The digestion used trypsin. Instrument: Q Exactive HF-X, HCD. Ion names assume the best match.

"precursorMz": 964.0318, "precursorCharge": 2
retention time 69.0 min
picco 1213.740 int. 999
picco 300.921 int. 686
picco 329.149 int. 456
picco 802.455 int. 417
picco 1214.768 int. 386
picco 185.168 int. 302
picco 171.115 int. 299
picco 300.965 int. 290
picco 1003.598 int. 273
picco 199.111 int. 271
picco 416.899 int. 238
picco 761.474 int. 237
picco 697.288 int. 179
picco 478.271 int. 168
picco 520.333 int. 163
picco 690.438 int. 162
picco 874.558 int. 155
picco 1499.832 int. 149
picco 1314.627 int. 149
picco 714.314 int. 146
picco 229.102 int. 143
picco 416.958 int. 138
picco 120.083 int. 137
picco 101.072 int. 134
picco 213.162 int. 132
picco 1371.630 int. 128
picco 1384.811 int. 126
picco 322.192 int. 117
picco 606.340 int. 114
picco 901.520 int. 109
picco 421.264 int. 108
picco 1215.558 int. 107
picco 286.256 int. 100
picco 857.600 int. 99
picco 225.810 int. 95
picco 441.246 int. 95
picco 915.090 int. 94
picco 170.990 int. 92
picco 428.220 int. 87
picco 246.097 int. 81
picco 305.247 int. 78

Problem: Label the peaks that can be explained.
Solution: {"1213.740": "y11", "329.149": "b3", "171.115": "int(AV)", "1003.598": "y9", "761.474": "y7", "697.288": "b7-NH3", "520.333": "y4", "690.438": "y6", "874.558": "y8", "1499.832": "y14", "714.314": "b7", "120.083": "Imm-F", "1384.811": "y13", "322.192": "y2", "421.264": "y3", "428.220": "b4"}

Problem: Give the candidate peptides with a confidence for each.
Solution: VNDVDGNPIEIAAVVVFR - 0.99

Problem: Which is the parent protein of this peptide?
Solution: SPFH domain-containing protein (RAK27_01820, A0AAW9K509, Carnobacterium maltaromaticum), residues 114 to 131.